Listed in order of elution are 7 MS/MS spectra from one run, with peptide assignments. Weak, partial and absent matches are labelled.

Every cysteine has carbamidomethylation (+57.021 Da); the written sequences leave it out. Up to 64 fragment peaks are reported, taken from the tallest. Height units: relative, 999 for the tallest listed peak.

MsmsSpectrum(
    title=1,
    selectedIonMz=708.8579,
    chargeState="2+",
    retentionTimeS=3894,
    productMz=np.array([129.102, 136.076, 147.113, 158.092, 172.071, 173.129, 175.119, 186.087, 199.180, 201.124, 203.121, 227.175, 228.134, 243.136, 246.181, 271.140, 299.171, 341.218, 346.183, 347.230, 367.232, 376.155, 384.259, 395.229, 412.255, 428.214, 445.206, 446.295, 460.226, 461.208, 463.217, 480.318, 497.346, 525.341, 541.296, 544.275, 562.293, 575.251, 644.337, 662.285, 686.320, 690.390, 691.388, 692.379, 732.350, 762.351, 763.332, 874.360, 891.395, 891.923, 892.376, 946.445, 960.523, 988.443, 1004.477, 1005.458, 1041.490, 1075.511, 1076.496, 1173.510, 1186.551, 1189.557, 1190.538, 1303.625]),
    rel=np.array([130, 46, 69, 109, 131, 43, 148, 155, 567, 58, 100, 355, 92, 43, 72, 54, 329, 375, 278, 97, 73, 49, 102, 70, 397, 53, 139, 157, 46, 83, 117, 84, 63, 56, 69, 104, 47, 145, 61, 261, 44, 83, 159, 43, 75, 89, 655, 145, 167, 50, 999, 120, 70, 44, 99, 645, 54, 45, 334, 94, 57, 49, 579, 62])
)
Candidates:
* ILNALETSNN(deam)GNR	strong, 85%
* ILNALETSN(deam)NGNR	very weak, 10%
The doubt is over which residue is modified.
Share of listed intensity explained: 72%
Bonds covered: 11 of 12
Fragment ions (top candidate):
y1-NH3 158.092
int. GN 172.071
y1 175.119
int. NA 186.087
a2 199.180
b2 227.175
int. LN 228.134
int. LE 243.136
int. LNA 299.171
b3 341.218
y3 346.183
a4 384.259
b4-NH3 395.229
b4 412.255
int. NALE 428.214
y4 461.208
a5 497.346
b5 525.341
y5 575.251
y6 662.285
y7 763.332
y8-H2O 874.360
y8 892.376
y9 1005.458
y10 1076.496
y11-NH3 1173.510
y11 1190.538
y12 1303.625

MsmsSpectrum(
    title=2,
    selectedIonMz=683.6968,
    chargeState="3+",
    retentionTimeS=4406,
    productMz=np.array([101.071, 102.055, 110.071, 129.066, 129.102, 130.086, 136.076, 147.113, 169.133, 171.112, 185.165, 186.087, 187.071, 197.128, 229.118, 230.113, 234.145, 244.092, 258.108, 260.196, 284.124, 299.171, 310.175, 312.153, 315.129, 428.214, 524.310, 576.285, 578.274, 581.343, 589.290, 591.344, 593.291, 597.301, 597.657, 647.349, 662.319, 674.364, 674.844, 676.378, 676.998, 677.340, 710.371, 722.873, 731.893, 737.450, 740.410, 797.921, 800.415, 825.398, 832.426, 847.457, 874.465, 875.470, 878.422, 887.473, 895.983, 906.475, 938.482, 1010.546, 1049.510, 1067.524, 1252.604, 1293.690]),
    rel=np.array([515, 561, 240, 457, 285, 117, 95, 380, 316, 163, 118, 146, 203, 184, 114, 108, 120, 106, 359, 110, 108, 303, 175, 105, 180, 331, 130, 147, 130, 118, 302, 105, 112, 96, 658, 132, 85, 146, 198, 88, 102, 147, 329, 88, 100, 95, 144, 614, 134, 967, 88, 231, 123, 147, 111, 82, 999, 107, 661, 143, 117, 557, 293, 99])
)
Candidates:
* AGEPVDQQMELLRPHLSK as its M+1 isotope	very strong, 99%
Share of listed intensity explained: 43%
Bonds covered: 9 of 17
Fragment ions:
a2 101.071
imm(E) 102.055
imm(H) 110.071
b2 129.066
y1-H2O 129.102
y1-NH3 130.086
y1 147.113
a3 230.113
y2 234.145
b3 258.108
int. GEP 284.124
int. PVD 312.153
y5 581.343
y15+++ 597.657
y11++ 676.378
y12-NH3++ 731.893
y12++ 740.410
y13++ 797.921
y14++ 847.457
y15-NH3++ 887.473
y15++ 895.983

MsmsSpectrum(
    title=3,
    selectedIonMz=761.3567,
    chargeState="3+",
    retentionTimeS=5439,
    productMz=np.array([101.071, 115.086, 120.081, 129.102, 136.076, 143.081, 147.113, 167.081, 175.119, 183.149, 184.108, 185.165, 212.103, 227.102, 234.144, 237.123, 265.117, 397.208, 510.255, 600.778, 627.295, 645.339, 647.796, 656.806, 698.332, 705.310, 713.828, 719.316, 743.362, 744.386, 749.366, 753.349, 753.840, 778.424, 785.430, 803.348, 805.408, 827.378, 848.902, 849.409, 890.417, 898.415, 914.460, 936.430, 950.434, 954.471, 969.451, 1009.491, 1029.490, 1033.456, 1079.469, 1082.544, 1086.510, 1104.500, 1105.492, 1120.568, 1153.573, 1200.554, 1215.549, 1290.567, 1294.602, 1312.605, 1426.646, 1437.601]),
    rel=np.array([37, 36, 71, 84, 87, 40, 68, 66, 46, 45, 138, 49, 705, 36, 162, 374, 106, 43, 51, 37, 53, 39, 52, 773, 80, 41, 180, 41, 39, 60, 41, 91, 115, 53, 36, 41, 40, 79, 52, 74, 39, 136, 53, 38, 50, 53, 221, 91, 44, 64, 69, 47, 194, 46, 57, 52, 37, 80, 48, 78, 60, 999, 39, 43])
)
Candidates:
* DGSDPIAEFADGTTVGHIDAHR as its M+1 isotope	weak, 50%
* anything else	weak, 50%
Fragment ions:
imm(F) 120.081
y1 175.119
y7 805.408
y16++ 848.902
y16++ M+1 849.409

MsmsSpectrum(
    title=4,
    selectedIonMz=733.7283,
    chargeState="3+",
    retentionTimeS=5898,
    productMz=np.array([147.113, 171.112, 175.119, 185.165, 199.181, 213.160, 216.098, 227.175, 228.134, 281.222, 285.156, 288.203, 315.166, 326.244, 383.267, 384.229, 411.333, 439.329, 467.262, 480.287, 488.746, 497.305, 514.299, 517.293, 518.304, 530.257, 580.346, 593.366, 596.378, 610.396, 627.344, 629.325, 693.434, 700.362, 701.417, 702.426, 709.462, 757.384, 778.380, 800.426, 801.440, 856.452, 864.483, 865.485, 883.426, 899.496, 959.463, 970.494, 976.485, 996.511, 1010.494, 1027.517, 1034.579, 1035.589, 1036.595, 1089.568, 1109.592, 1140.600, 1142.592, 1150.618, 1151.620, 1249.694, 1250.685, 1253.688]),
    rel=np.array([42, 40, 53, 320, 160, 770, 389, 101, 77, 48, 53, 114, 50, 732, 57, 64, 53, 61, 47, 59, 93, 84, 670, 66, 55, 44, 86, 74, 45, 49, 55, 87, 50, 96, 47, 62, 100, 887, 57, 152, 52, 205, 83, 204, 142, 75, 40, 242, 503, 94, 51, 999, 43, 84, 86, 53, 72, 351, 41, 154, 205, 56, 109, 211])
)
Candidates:
* TASAAQPGQAILIPTFNGGNAAK as its M+1 isotope	strong, 85%
* anything else	very weak, 15%
Share of listed intensity explained: 11%
Bonds covered: 7 of 22
Fragment ions:
y1 147.113
y10++ 488.746
b6 530.257
y8 778.380
b10 883.426
y10-NH3 959.463
y10 976.485
b11 996.511
y11 1089.568
b12 1109.592

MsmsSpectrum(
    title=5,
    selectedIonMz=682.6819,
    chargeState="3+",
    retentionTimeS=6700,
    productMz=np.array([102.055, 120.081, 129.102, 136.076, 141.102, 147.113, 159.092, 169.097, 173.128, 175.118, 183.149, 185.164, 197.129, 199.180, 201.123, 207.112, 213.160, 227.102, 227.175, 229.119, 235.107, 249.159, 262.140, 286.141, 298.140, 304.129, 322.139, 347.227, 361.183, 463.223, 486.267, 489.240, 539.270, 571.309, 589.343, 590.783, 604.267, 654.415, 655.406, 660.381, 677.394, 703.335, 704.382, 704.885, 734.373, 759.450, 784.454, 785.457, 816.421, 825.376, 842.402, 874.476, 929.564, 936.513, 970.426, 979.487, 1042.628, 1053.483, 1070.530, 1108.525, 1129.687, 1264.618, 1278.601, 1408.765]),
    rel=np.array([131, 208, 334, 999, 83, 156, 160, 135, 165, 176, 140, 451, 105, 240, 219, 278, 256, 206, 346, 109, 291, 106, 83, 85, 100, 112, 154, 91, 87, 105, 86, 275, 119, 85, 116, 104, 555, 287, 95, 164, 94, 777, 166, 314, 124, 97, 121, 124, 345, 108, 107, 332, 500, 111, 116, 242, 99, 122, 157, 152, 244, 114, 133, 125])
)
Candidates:
* VLAATDPVSGGPM(ox)VDMILDK as its M+1 isotope	strong, 90%
Share of listed intensity explained: 16%
Bonds covered: 7 of 19
Fragment ions:
y1-H2O 129.102
y1 147.113
a2 185.164
b2 213.160
y2 262.140
y9++ 539.270
b6 571.309
y6 734.373
y7-NH3 816.421
y12 1278.601

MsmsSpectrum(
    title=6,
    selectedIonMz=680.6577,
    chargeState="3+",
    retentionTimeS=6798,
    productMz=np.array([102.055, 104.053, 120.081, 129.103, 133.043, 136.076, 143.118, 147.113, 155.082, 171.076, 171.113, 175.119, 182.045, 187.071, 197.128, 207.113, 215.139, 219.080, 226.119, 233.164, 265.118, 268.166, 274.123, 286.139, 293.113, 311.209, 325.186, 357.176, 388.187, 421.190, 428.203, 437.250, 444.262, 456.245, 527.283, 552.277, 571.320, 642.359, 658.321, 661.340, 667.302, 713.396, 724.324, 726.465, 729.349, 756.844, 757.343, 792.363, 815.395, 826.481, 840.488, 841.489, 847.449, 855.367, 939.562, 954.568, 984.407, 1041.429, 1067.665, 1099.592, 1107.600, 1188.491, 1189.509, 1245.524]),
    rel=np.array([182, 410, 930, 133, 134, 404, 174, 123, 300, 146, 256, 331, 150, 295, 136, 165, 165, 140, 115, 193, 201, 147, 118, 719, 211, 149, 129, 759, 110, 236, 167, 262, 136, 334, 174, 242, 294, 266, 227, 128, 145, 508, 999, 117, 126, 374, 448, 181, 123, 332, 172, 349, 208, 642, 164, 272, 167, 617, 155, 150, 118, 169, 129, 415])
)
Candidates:
* ADVAVAPGIGFGEMGDDYVR as its M+1 isotope	very strong, 99%
Share of listed intensity explained: 61%
Bonds covered: 15 of 19
Fragment ions:
imm(E) 102.055
imm(M) 104.053
imm(F) 120.081
imm(Y) 136.076
int. VA-CO 143.118
int. PG 155.082
int. VA 171.113
y1 175.119
b2 187.071
int. APG 226.119
int. VAP 268.166
b3 286.139
int. VAPG 325.186
b4 357.176
y3 437.250
b5 456.245
b6 527.283
y4 552.277
y5 667.302
y6 724.324
y14++ 756.844
y14++ M+1 757.343
y15++ 792.363
y7 855.367
y8 984.407
y9 1041.429
y10 1188.491
y11 1245.524

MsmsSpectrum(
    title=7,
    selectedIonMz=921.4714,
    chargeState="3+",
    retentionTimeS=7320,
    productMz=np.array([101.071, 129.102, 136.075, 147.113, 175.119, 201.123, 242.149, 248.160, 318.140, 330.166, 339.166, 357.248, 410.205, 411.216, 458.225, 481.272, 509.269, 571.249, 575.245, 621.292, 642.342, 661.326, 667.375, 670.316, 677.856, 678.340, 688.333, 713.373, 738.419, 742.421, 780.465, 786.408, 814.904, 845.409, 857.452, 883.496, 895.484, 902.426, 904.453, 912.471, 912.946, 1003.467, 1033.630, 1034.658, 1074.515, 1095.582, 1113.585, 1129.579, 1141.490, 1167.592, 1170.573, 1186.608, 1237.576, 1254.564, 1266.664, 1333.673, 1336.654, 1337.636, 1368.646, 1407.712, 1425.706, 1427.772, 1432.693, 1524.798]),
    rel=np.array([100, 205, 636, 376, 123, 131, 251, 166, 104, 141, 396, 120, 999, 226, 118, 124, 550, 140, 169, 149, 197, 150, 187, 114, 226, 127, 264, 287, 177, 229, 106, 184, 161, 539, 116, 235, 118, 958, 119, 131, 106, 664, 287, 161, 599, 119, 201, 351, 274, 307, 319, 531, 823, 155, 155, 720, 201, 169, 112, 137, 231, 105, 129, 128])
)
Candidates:
* AMGTVDIGPGTLGLAAVYATGPSSYYTK as its M+1 isotope	strong, 90%
Share of listed intensity explained: 41%
Bonds covered: 13 of 27
Fragment ions:
y1-H2O 129.102
imm(Y) 136.075
y1 147.113
int. GLA 242.149
y2 248.160
y3 411.216
b6 575.245
y5 661.326
b7-H2O 670.316
b7 688.333
y7 845.409
y8 902.426
y9 1003.467
y10 1074.515
b13 1170.573
y11 1237.576
y12 1336.654
b16-H2O 1407.712
b17 1524.798

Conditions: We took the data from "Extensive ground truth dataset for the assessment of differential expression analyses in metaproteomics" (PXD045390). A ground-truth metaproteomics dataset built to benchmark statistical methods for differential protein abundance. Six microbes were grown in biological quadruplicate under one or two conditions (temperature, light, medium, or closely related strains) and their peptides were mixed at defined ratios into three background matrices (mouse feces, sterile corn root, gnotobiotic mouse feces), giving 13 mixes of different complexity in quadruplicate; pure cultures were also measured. Cleaved with trypsin. Peptides were fragmented with HCD and the spectra were recorded on Orbitrap Exploris 480.